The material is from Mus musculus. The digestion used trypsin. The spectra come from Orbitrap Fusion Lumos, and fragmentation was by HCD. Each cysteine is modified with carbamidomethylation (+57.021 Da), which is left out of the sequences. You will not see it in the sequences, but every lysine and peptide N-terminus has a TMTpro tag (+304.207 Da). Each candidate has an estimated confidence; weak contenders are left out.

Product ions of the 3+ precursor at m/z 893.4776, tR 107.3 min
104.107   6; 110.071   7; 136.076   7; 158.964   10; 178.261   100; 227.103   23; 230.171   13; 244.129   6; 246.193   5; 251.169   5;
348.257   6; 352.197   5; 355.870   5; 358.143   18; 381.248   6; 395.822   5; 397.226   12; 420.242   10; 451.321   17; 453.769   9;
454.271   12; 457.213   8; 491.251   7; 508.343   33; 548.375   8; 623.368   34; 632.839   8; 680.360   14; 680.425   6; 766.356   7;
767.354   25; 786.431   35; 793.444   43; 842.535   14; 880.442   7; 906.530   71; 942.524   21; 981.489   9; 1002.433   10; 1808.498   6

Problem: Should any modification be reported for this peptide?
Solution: Yes, as follows: oxidation on M2 and deamidation on N17.

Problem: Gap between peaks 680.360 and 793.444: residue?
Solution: The distance between the peaks is 113.084, which fits the residue mass of leucine or isoleucine (L/I), 113.084.

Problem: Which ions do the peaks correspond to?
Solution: {"y1 +K": 451.32, "y2 +G": 508.34, "y3 +N[Deamidated]": 623.37, "y4 +Y": 786.43, "y6 +GV": 942.52, "b1 +D": 420.24, "b3 +M[Oxidation]I": 680.36, "b4 +I": 793.44, "b5 +L": 906.53, "b5-CH4SO": 842.54, "int. PE": 227.10, "int. VGS": 244.13, "int. PEM": 358.14, "int. PEMV": 457.21, "Imm-Y": 136.08}

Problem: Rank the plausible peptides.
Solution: DM[Oxidation]IILPEMVGSMVGVYN[Deamidated]GK
How sure: 0.99

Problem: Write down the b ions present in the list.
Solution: b1, b3, b4 and b5.

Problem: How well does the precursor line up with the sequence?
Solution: The m/z should be 893.4748 in theory, so the error is +3.1 ppm.